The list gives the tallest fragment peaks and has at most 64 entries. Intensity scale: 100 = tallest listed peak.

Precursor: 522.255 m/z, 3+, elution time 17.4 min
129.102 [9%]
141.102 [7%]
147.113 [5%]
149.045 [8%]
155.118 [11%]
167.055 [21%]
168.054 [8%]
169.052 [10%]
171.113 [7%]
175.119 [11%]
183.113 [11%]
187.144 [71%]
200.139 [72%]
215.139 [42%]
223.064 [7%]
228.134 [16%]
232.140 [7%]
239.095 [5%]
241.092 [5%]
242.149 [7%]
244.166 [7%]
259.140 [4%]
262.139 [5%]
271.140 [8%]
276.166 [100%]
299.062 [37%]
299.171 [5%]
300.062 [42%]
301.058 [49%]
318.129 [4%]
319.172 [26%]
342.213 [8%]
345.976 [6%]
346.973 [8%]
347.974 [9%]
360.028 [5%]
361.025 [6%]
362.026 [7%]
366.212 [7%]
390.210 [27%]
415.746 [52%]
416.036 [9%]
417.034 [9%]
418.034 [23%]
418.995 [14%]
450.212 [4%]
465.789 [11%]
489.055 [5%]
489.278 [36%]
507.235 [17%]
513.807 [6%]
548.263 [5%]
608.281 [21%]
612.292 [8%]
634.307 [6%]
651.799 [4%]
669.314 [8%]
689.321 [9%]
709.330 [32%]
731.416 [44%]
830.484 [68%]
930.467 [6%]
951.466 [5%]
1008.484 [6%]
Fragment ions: y1 +R 175.12 | y2 +G 232.14 | y3 +S 319.17 | y4 +M 450.21 | y5 +G 507.24 | y6 +T 608.28 | y7 +T 709.33 | y8 +K[+114.0429] 951.47 | y9 +G 1008.48 | y10^2 +S 548.26 | y13^2 +AGN 669.31 | b2 +NI 228.13 | b3 +A 299.17 | a2 200.14 | internal IAG 242.15
Candidates, best first:
1. NIAGNSGK[+114.0429]TTGMSGR, probability 0.99
Monoisotopic mass: 1563.7424 Da; Bonds covered: 12 of 14; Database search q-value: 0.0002; Residues the ladder does not order: N1-I2, G4-N5

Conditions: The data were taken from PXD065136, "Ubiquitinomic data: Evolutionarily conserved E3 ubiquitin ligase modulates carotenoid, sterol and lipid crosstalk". Sampled organism(s): Phaffia rhodozyma. Sample conditions: strain: CBS 6938; genotype: wild type; material: cells; time: 12 h culture; extract: K-ε-GG ubiquitin remnant peptide enrichment. The peptides result from digestion with trypsin. Instrument: Q Exactive HF-X (fragmentation by HCD).